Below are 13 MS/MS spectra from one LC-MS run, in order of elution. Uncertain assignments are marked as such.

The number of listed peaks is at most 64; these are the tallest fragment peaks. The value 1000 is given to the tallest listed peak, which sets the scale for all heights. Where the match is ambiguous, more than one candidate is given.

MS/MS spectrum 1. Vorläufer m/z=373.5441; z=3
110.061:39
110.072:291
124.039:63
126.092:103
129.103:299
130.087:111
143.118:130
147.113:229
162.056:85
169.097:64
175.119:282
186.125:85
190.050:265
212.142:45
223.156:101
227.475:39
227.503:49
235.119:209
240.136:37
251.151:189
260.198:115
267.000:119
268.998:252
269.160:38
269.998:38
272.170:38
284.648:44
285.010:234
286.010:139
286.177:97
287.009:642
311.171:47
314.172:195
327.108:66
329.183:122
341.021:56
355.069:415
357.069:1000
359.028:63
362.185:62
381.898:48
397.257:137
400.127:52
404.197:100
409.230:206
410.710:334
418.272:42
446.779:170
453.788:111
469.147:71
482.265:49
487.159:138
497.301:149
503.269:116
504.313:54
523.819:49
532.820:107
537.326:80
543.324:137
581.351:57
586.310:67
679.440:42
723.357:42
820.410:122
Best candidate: IGKPHT[-18.0106]VPC[+57.0215]K (0.85)
Assignments:
y1+ +K: 147.113
y3+ +PC[+57.0215]: 404.197
y4+ +V: 503.269
y5+ +T[-18.0106]: 586.310
y6+ +H: 723.357
y6++: 362.185
y7+ +P: 820.410
y7++: 410.710
y1-H2O+: 129.103
y1-NH3+: 130.087
y5-H2O++: 284.648
a2+: 143.118
immonium H: 110.072

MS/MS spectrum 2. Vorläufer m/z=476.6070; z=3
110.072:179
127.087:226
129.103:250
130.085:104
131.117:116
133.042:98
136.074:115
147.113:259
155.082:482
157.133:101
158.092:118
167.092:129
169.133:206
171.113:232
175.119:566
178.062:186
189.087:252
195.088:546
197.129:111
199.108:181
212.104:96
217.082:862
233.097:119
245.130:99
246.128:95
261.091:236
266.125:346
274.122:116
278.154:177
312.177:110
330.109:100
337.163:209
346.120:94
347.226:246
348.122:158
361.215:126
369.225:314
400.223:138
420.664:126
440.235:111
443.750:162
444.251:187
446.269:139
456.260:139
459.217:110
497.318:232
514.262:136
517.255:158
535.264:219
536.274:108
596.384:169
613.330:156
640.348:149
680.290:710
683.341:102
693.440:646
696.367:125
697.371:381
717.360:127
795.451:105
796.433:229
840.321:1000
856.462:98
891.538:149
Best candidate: GHAAPTPTPVKPPR isolated at M+2 (0.99)
Assignments:
y1+ +R: 175.119
y3+ +PP: 369.225
y4+ +K: 497.318
y5+ +V: 596.384
y6+ +P: 693.440
y6++: 347.226
y8+ +PT: 891.538
y8++: 446.269
b2+ +GH: 195.088
b3+ +A: 266.125
b4+ +A: 337.163
b6+ +PT: 535.264
y1-NH3+: 158.092
b6-H2O+: 517.255
a2+: 167.092
immonium H: 110.072

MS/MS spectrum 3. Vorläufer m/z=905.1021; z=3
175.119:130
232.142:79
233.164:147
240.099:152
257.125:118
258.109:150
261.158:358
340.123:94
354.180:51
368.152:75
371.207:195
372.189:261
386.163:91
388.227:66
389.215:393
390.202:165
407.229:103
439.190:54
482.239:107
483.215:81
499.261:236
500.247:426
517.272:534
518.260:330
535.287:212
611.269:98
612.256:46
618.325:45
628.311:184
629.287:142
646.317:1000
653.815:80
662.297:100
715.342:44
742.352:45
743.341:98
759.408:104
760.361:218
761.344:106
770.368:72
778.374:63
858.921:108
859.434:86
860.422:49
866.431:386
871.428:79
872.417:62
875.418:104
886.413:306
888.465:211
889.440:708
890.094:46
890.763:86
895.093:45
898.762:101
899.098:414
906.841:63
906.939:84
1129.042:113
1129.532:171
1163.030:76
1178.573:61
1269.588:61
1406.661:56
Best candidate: DSHVEQSGRPGRPSQYTQGQEVNR isolated at M+1 (0.90)
Assignments:
y1+ +R: 175.119
y3+ +VN: 388.227
y4+ +E: 517.272
y12+: 1406.661
y15++ +PGR: 858.921
b3+ +DSH: 340.123
b4+ +V: 439.190
b12++: 653.815
b21++: 1163.030
b23++ +VN: 1269.588
y3-NH3+: 371.207
y4-H2O+: 499.261
y4-NH3+: 500.247
y5-NH3+: 628.311
y20-NH3++: 1129.042
y21-NH3++: 1178.573
precursor-H2O+++: 898.762
precursor-NH3+++: 899.098

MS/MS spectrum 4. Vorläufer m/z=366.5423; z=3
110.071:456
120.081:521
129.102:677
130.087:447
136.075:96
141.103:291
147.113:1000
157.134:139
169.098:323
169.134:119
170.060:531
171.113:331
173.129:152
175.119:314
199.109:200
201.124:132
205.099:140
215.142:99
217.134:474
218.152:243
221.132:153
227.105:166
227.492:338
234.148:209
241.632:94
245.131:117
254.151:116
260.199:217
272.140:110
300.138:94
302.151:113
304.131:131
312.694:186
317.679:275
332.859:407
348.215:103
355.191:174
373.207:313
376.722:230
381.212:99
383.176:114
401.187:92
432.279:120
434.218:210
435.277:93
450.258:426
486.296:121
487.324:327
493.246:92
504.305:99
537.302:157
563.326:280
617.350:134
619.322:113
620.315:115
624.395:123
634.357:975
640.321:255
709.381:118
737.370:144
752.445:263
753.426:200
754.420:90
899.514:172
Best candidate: TPFGAHGGLLK (0.75)
Assignments:
y1+ +K: 147.113
y2+ +L: 260.199
y5+ +GGL: 487.324
y6+ +H: 624.395
y6++: 312.694
y7++ +A: 348.215
y8+ +G: 752.445
y8++: 376.722
y9+ +F: 899.514
y9++: 450.258
y10+++ +P: 332.859
b2+ +TP: 199.109
y1-H2O+: 129.102
y1-NH3+: 130.087
a2+: 171.113
int PFG: 302.151
immonium H: 110.071
immonium F: 120.081

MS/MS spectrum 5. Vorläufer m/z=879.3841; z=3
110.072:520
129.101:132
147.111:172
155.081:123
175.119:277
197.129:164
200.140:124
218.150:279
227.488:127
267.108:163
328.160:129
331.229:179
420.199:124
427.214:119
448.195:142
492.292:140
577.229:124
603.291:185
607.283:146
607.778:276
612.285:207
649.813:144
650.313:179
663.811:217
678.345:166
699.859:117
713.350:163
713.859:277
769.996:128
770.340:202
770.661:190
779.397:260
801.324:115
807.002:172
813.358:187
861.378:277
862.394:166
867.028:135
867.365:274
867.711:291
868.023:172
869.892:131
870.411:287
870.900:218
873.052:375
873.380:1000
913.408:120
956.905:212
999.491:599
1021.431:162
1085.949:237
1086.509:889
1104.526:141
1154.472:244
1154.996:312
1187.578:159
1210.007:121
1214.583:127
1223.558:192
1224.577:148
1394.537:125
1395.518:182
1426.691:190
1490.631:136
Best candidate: QAQHEESAEGETDHSGYTGELGFR isolated at M+1 (0.98)
Assignments:
y1+ +R: 175.119
y4+ +LGF: 492.292
y6+ +GE: 678.345
y7+ +T: 779.397
y9+ +GY: 999.491
y10+ +S: 1086.509
y11+ +H: 1223.558
y11++: 612.285
y15++: 813.358
y17++ +AE: 913.408
y18++ +S: 956.905
y19++ +E: 1021.431
y20++ +E: 1085.949
y21++ +H: 1154.472
b3+ +QAQ: 328.160
y11-H2O++: 603.291
y22-NH3++: 1210.007
b4-NH3+: 448.195
b5-NH3+: 577.229
b13-H2O+: 1394.537
b13-NH3+: 1395.518
precursor-H2O+++: 873.052
precursor-NH3+++: 873.380
int HE: 267.108
immonium H: 110.072

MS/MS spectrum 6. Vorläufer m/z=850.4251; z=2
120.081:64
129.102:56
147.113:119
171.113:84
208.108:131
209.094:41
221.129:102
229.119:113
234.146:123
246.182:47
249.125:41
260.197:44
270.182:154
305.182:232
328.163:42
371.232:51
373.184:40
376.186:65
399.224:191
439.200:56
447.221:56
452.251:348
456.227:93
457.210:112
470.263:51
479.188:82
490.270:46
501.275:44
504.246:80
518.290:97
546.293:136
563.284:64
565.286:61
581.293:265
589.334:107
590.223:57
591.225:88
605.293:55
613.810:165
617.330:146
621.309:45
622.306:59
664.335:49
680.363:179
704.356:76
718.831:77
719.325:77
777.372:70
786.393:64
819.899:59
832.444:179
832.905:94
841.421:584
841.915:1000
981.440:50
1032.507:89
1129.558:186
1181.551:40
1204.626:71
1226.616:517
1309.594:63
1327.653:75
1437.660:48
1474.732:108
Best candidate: QPFTPPPGPEQQQVK and a sodium ion in place of a proton (+21.982 Da), position not fixed by the fragments (0.90)
Assignments:
y1+ +K: 147.113
y2+ +V: 246.182
y9+: 1032.507
y10+ +P: 1129.558
y10++: 565.286
y11+ +P: 1226.616
y11++: 613.810
y12+ +T: 1327.653
y12++: 664.335
y13+ +F: 1474.732
y14++ +P: 786.393
b3+ +QPF: 373.184
y1-H2O+: 129.102
y11-NH3++: 605.293
b2-H2O+: 208.108
b2-NH3+: 209.094
b4-H2O+: 456.227
b4-NH3+: 457.210
b12-NH3+: 1309.594
precursor-H2O++: 841.421
precursor-NH3++: 841.915
int FT-CO: 221.129
int FT: 249.125
immonium F: 120.081

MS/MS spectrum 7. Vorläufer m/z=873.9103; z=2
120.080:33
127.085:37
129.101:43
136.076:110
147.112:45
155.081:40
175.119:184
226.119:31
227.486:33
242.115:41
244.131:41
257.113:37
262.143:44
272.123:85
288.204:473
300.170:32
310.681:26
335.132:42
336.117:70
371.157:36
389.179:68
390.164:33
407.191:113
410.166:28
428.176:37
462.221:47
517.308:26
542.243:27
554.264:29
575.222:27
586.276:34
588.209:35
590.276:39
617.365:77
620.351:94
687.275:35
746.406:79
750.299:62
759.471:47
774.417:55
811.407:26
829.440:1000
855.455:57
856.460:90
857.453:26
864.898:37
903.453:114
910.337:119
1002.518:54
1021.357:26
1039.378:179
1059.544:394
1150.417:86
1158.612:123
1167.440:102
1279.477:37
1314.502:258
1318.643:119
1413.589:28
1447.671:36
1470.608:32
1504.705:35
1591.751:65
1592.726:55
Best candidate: GPSGEC[+57.0215]VGVEEQASALR isolated at M+1 (0.99)
Assignments:
y1+ +R: 175.119
y2+ +L: 288.204
y5+ +ASA: 517.308
y7+ +EQ: 774.417
y8+ +E: 903.453
y9+ +V: 1002.518
y10+ +G: 1059.544
y11+ +V: 1158.612
y12+ +C[+57.0215]: 1318.643
y13+ +E: 1447.671
y14+ +G: 1504.705
y15+ +S: 1591.751
b2+ +GP: 155.081
b3+ +S: 242.115
b5+ +GE: 428.176
b6+ +C[+57.0215]: 588.209
b7+ +V: 687.275
b5-H2O+: 410.166
a2+: 127.085
precursor-NH3++: 864.898
int PSGE: 371.157

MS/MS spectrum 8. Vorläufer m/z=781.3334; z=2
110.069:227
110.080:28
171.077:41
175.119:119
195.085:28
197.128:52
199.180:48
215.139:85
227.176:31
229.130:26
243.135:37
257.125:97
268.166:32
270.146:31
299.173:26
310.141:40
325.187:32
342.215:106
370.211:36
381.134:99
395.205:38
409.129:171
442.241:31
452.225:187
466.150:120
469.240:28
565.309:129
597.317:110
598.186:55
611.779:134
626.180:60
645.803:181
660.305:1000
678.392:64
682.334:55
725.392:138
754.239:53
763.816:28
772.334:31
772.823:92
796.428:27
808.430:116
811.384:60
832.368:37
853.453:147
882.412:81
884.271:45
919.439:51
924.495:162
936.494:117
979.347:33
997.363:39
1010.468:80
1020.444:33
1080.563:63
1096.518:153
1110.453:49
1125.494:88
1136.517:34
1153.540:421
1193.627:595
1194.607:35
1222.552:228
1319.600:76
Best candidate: C[+57.0215]KHGC[+57.0215]QN[-17.0265]ELGGYR (0.20); alternatively C[+57.0215]KHGC[+57.0215]Q[-17.0265]NELGGYR (0.15)
Assignments for the first candidate:
y1+ +R: 175.119
y3+ +GY: 395.205
y4+ +G: 452.225
y5+ +L: 565.309
y8+ +QN[-17.0265]E: 919.439
b8+: 997.363
b9+ +L: 1110.453
b8-H2O+: 979.347
precursor-H2O++: 772.334
precursor-NH3++: 772.823
immonium H: 110.069

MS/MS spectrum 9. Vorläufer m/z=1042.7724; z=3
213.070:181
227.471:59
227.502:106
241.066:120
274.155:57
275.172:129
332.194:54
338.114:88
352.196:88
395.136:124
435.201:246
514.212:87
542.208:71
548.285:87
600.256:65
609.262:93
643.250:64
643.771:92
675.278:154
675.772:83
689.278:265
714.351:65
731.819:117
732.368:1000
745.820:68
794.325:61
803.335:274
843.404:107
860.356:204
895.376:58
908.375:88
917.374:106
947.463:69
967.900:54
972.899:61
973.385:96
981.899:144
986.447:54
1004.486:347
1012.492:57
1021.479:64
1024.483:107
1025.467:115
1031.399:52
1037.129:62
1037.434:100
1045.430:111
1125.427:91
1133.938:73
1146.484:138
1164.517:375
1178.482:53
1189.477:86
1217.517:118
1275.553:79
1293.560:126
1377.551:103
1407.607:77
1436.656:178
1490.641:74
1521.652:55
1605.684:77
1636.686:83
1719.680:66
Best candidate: C[+39.9949]PPGFTQHHTAC[+57.0215]IDNNEC[+57.0215]GSQPSLC[+57.0215]GAK (0.75)
Assignments:
y3+ +GAK: 275.172
y4+ +C[+57.0215]: 435.201
y5+ +L: 548.285
y7+ +PS: 732.368
y9+ +SQ: 947.463
y10+ +G: 1004.486
y11+ +C[+57.0215]: 1164.517
y12+ +E: 1293.560
y13+ +N: 1407.607
y14+ +N: 1521.652
y15+ +D: 1636.686
y21++: 1178.482
b2+ +C[+39.9949]P: 241.066
b3+ +P: 338.114
b4+ +G: 395.136
b5+ +F: 542.208
b6+ +T: 643.250
b8+ +QH: 908.375
b9+ +H: 1045.430
b10+ +T: 1146.484
b11+ +A: 1217.517
b11++: 609.262
b12+ +C[+57.0215]: 1377.551
b12++: 689.278
b13+ +I: 1490.641
b13++: 745.820
b14+ +D: 1605.684
b14++: 803.335
b15+ +N: 1719.680
b15++: 860.356
b16++ +N: 917.374
b17++ +E: 981.899
b20++ +C[+57.0215]GS: 1133.938
y7-H2O+: 714.351
y8-NH3+: 843.404
y12-H2O+: 1275.553
b9-H2O++: 514.212
b11-H2O++: 600.256
b14-H2O++: 794.325
b17-H2O++: 972.899
b17-NH3++: 973.385
b20-NH3++: 1125.427
b21-NH3++: 1189.477
a2+: 213.070

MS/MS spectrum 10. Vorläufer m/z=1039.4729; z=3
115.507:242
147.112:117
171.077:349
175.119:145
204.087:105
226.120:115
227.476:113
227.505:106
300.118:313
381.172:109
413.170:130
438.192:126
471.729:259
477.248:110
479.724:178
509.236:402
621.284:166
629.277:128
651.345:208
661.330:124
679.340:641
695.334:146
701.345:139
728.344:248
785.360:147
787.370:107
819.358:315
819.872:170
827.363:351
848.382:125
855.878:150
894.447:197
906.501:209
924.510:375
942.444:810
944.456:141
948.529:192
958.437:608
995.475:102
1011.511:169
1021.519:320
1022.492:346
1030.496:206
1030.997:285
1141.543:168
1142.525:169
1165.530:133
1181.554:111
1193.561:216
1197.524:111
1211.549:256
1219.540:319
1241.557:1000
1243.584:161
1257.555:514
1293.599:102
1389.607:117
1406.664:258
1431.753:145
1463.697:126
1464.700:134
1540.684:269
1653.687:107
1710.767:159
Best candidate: GLP[+15.9949]GP[+15.9949]PGAP[+15.9949]GPQGFQGP[+15.9949]P[+15.9949]GEP[+15.9949]GEP[+15.9949]GASGPMGPR (0.35)
Assignments:
y1+ +R: 175.119
y7+: 701.345
y10+ +P[+15.9949]GA: 942.444
y10++: 471.729
y13+ +P[+15.9949]GE: 1241.557
y13++: 621.284
y16+ +P[+15.9949]GE: 1540.684
y17+ +P[+15.9949]: 1653.687
y17++: 827.363
y18+ +G: 1710.767
y18++: 855.878
y25++: 1219.540
b8+: 679.340
b15+: 1406.664
b16+ +G: 1463.697
b8-H2O+: 661.330
a8+: 651.345
int PGA: 226.120
int P[+15.9949]GE: 300.118
int P[+15.9949]P[+15.9949]GE: 413.170
int P[+15.9949]GP[+15.9949]PGA: 509.236
b16+ isotope: 1464.700

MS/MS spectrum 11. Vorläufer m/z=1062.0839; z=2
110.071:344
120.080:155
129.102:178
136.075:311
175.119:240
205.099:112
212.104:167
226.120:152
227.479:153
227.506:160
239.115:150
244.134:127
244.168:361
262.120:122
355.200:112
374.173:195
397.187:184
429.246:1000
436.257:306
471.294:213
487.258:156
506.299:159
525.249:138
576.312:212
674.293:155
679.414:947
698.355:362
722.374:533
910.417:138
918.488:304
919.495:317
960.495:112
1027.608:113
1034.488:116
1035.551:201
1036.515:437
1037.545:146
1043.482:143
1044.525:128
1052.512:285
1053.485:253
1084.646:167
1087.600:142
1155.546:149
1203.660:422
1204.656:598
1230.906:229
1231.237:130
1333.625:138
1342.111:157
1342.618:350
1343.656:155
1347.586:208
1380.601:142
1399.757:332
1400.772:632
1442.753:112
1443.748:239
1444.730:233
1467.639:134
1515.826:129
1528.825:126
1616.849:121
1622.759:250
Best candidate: KTYITDPVPAPC[+57.0215]VPPLQPK isolated at M+2 (0.80)
Assignments:
y2+ +PK: 244.168
y6+: 679.414
y9+ +PC[+57.0215]V: 1035.551
y11+ +PA: 1203.660
y13+ +PV: 1399.757
b4+: 506.299
b6+ +TD: 722.374
b8+ +PV: 918.488
b12+: 1343.656
b13+ +V: 1442.753
y1-H2O+: 129.102
y3-NH3+: 355.200
int PPLQ: 436.257
int PAPC[+57.0215]V: 525.249
immonium Y: 136.075
b8+ isotope: 919.495
y11+ isotope: 1204.656
y13+ isotope: 1400.772
b13+ isotope: 1443.748

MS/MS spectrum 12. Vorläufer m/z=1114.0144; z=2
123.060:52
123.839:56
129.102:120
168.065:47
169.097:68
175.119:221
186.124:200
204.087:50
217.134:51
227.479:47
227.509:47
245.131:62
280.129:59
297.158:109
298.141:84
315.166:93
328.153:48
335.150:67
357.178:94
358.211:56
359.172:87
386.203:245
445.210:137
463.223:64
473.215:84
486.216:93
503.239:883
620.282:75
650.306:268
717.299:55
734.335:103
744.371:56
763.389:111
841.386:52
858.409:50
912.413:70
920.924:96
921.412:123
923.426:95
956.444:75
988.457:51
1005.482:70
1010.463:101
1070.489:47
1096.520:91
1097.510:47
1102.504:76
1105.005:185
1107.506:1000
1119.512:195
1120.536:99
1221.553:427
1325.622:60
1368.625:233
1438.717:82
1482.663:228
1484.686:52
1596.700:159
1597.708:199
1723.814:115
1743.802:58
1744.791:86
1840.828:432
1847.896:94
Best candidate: GKEAPFNNFNPSC[+57.0215]LFPAC[+57.0215]R isolated at M+1 (0.99)
Assignments:
y1+ +R: 175.119
y2+ +C[+57.0215]: 335.150
y4+ +PA: 503.239
y5+ +F: 650.306
y6+ +L: 763.389
y7+ +C[+57.0215]: 923.426
y8+ +S: 1010.463
y9+ +P: 1107.506
y10+ +N: 1221.553
y11+ +F: 1368.625
y12+ +N: 1482.663
y13+ +N: 1596.700
y14+ +F: 1743.802
y15+ +P: 1840.828
y15++: 920.924
y16++ +A: 956.444
b2+ +GK: 186.124
b3+ +E: 315.166
b4+ +A: 386.203
b7+ +PFN: 744.371
b8+ +N: 858.409
b9+ +F: 1005.482
b10+ +N: 1119.512
b15+: 1723.814
y4-NH3+: 486.216
y15-NH3++: 912.413
b2-NH3+: 169.097
b3-H2O+: 297.158
b3-NH3+: 298.141
b8-NH3+: 841.386
b9-NH3+: 988.457
b10-NH3+: 1102.504
a4+: 358.211
precursor-NH3++: 1105.005
int PF-CO: 217.134
int PF: 245.131
int PFN: 359.172
int EAPF: 445.210
int PFNN: 473.215
int PFNNF: 620.282
y13+ isotope: 1597.708
y14+ isotope: 1744.791

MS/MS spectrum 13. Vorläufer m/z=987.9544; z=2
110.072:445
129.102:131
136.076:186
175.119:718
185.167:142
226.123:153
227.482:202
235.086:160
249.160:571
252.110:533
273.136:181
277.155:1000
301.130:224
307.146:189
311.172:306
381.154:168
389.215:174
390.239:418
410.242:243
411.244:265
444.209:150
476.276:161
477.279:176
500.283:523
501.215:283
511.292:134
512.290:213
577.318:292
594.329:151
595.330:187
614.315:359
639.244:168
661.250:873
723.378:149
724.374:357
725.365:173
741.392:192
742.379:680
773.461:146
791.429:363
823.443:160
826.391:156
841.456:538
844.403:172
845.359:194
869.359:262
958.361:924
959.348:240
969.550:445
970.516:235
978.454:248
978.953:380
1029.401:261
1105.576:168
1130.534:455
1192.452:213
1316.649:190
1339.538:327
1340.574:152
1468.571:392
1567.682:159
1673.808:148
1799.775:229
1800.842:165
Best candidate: HYDLESVPMTWDPIDR isolated at M+1 (0.50)
Assignments:
y1+ +R: 175.119
y4+ +PID: 500.283
y9+: 1130.534
y11+ +SV: 1316.649
y14+ +DLE: 1673.808
b2+ +HY: 301.130
b15+: 1799.775
a2+: 273.136
precursor-H2O++: 978.454
precursor-NH3++: 978.953
immonium H: 110.072
immonium Y: 136.076

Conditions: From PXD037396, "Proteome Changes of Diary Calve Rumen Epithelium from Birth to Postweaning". Sample origin: Bos taurus. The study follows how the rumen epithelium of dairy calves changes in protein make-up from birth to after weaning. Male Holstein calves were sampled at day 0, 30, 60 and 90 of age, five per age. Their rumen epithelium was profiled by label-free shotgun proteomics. Rumen epithelium ground in liquid nitrogen, lysed in urea buffer, reduced, alkylated, acetone precipitated, trypsin digested and C18 desalted. Label-free nanoLC-MS/MS on a C18 column with a Q Exactive HF, data-dependent top-40 HCD. Conditions of this sample: strain: Holstein; material: rumen epithelium. Proteolysis was carried out with trypsin. Tandem mass spectra were obtained on Q Exactive HF by means of HCD fragmentation.